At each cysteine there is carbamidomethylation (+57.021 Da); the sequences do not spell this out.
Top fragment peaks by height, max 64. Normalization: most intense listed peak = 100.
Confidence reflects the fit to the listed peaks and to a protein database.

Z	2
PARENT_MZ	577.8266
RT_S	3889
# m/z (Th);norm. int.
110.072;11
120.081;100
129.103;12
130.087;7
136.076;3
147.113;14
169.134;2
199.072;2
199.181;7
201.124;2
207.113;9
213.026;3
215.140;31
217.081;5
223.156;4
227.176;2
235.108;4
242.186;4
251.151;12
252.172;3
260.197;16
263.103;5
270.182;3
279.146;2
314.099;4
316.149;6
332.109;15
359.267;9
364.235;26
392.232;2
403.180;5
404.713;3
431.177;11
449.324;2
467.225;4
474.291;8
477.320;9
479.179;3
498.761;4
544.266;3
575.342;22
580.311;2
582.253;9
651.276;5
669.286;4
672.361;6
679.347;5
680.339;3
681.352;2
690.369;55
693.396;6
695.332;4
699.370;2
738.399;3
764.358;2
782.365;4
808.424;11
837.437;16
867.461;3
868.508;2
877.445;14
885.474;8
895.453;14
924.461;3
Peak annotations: y1 (147.113), y2 (260.197), y3 (359.267), y4 (474.291), y6 (738.399), y7 (885.474), b2 (270.182), b5 (681.352), b7 (895.453), y1-NH3 (130.087), y7-H2O (867.461), b2-H2O (252.172), b7-H2O (877.445), a1 (129.103), a2 (242.186), immonium F (120.081), immonium Y (136.076)
Interpretation: [Formyl]-KIFTYDVLK
Est. probability: 30%
Next best: K[Formyl]IFTYDLVK (25%); RLYMMSLIK (5%); other (40%)

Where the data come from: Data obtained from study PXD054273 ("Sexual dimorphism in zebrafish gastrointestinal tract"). Organism of origin: Danio rerio. Recorded for this sample: material: gastrointestinal tract. The peptides result from digestion with trypsin. The peptide ions were fragmented by HCD; the mass spectrometer was Q Exactive HF.